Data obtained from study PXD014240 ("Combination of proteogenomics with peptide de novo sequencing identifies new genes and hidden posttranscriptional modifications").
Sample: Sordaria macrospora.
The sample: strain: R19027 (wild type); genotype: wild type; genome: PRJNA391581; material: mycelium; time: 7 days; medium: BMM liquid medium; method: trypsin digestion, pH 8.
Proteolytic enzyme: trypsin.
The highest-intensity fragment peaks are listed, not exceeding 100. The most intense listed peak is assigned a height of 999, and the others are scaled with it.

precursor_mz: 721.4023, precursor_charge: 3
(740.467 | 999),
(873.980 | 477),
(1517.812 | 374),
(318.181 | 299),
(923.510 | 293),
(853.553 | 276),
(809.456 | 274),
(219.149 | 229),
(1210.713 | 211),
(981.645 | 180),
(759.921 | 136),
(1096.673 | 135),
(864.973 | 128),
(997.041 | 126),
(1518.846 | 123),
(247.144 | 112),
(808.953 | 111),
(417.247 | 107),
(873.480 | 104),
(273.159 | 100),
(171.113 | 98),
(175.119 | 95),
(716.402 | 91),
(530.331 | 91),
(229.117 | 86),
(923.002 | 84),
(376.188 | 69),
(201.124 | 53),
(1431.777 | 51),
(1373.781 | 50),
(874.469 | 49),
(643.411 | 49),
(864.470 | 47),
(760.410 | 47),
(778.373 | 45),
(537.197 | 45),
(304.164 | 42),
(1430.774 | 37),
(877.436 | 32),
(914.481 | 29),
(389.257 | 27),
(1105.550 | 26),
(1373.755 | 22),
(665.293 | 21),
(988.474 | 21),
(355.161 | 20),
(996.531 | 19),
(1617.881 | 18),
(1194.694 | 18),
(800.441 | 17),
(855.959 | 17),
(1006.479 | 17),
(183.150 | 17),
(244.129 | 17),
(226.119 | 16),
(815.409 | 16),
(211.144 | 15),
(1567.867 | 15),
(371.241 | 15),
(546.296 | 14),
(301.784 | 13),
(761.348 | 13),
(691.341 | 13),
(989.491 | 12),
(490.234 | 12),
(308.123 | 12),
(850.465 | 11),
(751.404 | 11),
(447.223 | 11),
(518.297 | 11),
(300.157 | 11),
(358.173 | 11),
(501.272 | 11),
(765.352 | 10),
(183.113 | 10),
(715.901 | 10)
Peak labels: 171.11 is b_2, 175.12 is y_1, 183.15 is internal-LP-28, 201.12 is internal-VE-28, 211.14 is internal-LP, 219.15 is internal-FV-28, 229.12 is internal-VE, 244.13 is internal-DK, 247.14 is internal-FV, 304.16 is y_2, 308.12 is internal-SGY, 318.18 is b_3, 358.17 is internal-NDK, 376.19 is internal-FVE, 389.26 is a_4, 417.25 is b_4, 518.30 is a_5, 530.33 is y_4, 546.30 is b_5, 643.41 is y_5, 715.90 is y_12^2, 740.47 is y_6, 800.44 is y_14-17^2, 808.95 is y_14^2, 853.55 is y_7, 864.47 is b_16-18^2, 864.97 is b_16-17^2, 873.48 is b_16^2, 914.48 is y_16-17^2, 923.00 is y_16^2, 981.65 is y_8, 996.53 is y_17^2, 1096.67 is y_9, 1210.71 is y_10, 1373.78 is y_11, 1517.81 is y_13
Possible identities:
#1 GLFVEVSGYNDKLPLLLER (high)
Modified residues: none; Order not fixed by the main ion series: G1-L2